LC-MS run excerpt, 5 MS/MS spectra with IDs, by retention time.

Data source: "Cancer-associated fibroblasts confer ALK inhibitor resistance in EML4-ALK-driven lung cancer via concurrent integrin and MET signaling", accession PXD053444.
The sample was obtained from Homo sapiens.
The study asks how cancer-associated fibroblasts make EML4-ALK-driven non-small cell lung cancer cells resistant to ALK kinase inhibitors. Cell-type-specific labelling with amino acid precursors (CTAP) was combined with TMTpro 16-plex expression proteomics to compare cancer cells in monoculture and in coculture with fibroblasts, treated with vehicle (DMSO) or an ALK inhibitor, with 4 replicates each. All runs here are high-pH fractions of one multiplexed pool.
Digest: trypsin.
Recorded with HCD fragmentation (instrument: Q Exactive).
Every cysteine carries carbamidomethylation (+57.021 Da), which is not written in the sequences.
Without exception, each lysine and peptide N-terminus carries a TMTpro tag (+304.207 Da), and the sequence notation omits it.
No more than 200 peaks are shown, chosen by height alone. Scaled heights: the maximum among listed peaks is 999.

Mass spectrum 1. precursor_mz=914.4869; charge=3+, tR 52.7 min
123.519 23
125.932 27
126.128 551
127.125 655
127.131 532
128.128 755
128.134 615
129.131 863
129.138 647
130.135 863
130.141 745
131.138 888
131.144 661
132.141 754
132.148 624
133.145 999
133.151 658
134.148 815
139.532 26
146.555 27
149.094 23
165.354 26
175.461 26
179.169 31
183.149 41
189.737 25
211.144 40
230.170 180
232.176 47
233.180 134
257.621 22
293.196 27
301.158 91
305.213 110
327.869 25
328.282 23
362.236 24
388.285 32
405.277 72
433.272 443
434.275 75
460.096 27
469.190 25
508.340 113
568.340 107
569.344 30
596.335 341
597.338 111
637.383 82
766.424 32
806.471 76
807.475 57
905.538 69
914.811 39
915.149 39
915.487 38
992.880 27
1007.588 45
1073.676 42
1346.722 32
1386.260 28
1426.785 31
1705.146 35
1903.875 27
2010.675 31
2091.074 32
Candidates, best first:
1) QYPLVTPNEERNVMEEGK, 0.90
Monoisotopic mass: 2740.4351 Da
Error: +1.4 ppm
Observed mass: 2740.439 Da
Explained peaks: 126.128 reporter | 127.125 reporter | 127.131 reporter | 128.128 reporter | 128.134 reporter | 129.131 reporter | 129.138 reporter | 130.135 reporter | 130.141 reporter | 131.138 reporter | 131.144 reporter | 132.141 reporter | 132.148 reporter | 133.145 reporter | 133.151 reporter | 134.148 reporter | 183.149 internal-PL-28 | 211.144 internal-PL | 305.213 tag ion | 405.277 a1 | 433.272 b1 | 434.275 b1 isotope | 508.340 y2 | 568.340 a2 | 569.344 a2 isotope | 596.335 b2 | 597.338 b2 isotope | 637.383 y3 | 766.424 y4 | 806.471 b4 | 807.475 b4 isotope | 905.538 b5 | 1346.722 b9

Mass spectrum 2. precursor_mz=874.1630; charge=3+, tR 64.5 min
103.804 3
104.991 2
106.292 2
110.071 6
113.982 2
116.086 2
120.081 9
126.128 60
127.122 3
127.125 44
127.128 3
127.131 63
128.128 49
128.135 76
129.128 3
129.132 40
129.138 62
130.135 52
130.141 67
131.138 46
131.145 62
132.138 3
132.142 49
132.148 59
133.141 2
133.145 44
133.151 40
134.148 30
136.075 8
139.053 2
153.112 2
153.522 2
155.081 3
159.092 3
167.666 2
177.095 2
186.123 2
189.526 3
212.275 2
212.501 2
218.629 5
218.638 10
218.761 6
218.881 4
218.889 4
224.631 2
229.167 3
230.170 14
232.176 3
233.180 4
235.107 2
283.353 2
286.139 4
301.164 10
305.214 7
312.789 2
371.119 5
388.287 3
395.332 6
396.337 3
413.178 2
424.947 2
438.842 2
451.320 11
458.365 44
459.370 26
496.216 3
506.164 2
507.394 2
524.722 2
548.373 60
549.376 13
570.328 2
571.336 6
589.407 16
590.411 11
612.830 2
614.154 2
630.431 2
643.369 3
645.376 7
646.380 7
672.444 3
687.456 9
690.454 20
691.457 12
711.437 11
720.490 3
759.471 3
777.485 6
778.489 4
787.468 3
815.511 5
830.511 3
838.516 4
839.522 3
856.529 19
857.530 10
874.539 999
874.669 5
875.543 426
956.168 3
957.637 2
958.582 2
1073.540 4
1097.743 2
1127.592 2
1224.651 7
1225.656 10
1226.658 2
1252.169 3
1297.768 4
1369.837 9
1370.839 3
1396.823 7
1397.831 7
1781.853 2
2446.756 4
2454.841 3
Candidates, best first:
1) RTLLFTFNVPGSGNTYPK, 0.90
Monoisotopic mass: 2619.4670 Da
Error: +0.1 ppm
Observed mass: 2619.467 Da
Explained peaks: 120.081 Imm-F | 126.128 reporter | 127.122 reporter | 127.125 reporter | 127.128 reporter | 127.131 reporter | 128.128 reporter | 128.135 reporter | 129.128 reporter | 129.132 reporter | 129.138 reporter | 130.135 reporter | 130.141 reporter | 131.138 reporter | 131.145 reporter | 132.138 reporter | 132.142 reporter | 132.148 reporter | 133.141 reporter | 133.145 reporter | 133.151 reporter | 134.148 reporter | 136.075 Imm-Y | 305.214 tag ion | 413.178 internal-PGSGN | 451.320 y1 | 548.373 y2 | 549.376 y2 isotope | 612.830 y9^2 | 711.437 y3 | 1127.592 y8 | 1224.651 y9 | 1225.656 y9 isotope | 1226.658 y9 2nd isotope | 1297.768 b8 | 1396.823 b9 | 1397.831 b9 isotope

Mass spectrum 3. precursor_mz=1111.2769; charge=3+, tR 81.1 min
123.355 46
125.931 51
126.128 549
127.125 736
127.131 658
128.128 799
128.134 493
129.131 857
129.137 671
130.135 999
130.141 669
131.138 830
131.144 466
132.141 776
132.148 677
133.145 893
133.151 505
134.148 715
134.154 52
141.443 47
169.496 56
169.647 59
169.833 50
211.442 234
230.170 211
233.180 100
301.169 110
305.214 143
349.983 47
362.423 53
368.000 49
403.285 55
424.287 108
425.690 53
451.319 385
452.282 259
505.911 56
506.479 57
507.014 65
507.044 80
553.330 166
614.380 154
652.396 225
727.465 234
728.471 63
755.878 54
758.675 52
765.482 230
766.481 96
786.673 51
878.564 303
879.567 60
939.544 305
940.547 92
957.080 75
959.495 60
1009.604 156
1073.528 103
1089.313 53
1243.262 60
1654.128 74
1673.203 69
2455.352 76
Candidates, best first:
1) FTVLLMPNGPMRITSGPFEPDLYK, 0.90
Monoisotopic mass: 3330.8006 Da
Error: +2.5 ppm
Observed mass: 3330.809 Da
Explained peaks: 126.128 reporter | 127.125 reporter | 127.131 reporter | 128.128 reporter | 128.134 reporter | 129.131 reporter | 129.137 reporter | 130.135 reporter | 130.141 reporter | 131.138 reporter | 131.144 reporter | 132.141 reporter | 132.148 reporter | 133.145 reporter | 133.151 reporter | 134.148 reporter | 134.154 reporter | 305.214 tag ion | 424.287 a1 | 451.319 y1 | 452.282 b1 | 553.330 b2 | 614.380 y2 | 652.396 b3 | 727.465 y3 | 728.471 y3 isotope | 765.482 b4 | 766.481 b4 isotope | 878.564 b5 | 879.567 b5 isotope | 939.544 y5 | 940.547 y5 isotope | 1009.604 b6

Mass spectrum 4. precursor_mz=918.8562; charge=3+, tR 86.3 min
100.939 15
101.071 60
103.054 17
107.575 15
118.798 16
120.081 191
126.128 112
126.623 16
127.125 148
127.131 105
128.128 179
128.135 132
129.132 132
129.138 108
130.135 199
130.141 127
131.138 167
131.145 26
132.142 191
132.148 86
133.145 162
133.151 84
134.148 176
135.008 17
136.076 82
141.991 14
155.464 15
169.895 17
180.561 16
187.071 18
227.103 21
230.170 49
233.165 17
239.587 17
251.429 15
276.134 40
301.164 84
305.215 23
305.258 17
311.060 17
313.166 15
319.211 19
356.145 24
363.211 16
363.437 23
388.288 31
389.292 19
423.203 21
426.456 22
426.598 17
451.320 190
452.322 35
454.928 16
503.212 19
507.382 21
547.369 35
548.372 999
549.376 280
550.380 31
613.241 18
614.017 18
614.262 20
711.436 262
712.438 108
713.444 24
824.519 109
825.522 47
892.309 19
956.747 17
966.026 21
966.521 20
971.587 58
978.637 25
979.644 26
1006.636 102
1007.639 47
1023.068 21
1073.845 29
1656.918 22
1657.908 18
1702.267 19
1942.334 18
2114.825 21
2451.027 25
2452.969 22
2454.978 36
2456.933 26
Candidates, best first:
1) VRYGLIPEEFFQFLYPK, 0.90
Monoisotopic mass: 2753.5442 Da
Error: +0.9 ppm
Observed mass: 2753.547 Da
Explained peaks: 101.071 Imm-Q | 120.081 Imm-F | 126.128 reporter | 127.125 reporter | 127.131 reporter | 128.128 reporter | 128.135 reporter | 129.132 reporter | 129.138 reporter | 130.135 reporter | 130.141 reporter | 131.138 reporter | 131.145 reporter | 132.142 reporter | 132.148 reporter | 133.145 reporter | 133.151 reporter | 134.148 reporter | 136.076 Imm-Y | 227.103 internal-PE | 276.134 internal-FQ | 305.215 tag ion | 356.145 internal-PEE | 423.203 internal-FFQ | 451.320 y1 | 452.322 y1 isotope | 503.212 internal-PEEF | 548.372 y2 | 549.376 y2 isotope | 550.380 y2 2nd isotope | 711.436 y3 | 712.438 y3 isotope | 713.444 y3 2nd isotope | 824.519 y4 | 825.522 y4 isotope | 966.026 b13^2 | 966.521 b13^2 isotope | 971.587 y5 | 978.637 a6 | 979.644 a6 isotope | 1006.636 b6 | 1007.639 b6 isotope

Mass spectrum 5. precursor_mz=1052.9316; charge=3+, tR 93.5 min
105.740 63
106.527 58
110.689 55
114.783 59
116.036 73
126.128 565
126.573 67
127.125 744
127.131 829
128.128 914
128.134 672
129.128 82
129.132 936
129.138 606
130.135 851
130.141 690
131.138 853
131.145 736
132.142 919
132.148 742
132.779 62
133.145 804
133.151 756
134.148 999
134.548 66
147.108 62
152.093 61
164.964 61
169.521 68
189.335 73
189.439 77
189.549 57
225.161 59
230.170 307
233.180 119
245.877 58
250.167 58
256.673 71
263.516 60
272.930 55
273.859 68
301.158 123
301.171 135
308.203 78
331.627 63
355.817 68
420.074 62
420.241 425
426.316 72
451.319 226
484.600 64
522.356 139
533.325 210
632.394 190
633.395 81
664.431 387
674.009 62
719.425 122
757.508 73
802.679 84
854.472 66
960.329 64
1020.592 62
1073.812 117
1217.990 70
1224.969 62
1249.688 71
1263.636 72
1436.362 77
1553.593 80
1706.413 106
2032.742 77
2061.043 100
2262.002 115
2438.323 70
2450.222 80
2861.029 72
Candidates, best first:
1) DLVSSLTSGLLTIGDRFGGALDAAAK, 0.90
Monoisotopic mass: 3155.7687 Da
Error: +1.3 ppm
Observed mass: 3155.773 Da
Explained peaks: 126.128 reporter | 127.125 reporter | 127.131 reporter | 128.128 reporter | 128.134 reporter | 129.128 reporter | 129.132 reporter | 129.138 reporter | 130.135 reporter | 130.141 reporter | 131.138 reporter | 131.145 reporter | 132.142 reporter | 132.148 reporter | 133.145 reporter | 133.151 reporter | 134.148 reporter | 420.241 b1 | 451.319 y1 | 522.356 y2 | 533.325 b2 | 632.394 b3 | 633.395 b3 isotope | 664.431 y4 | 719.425 b4 | 1020.592 b7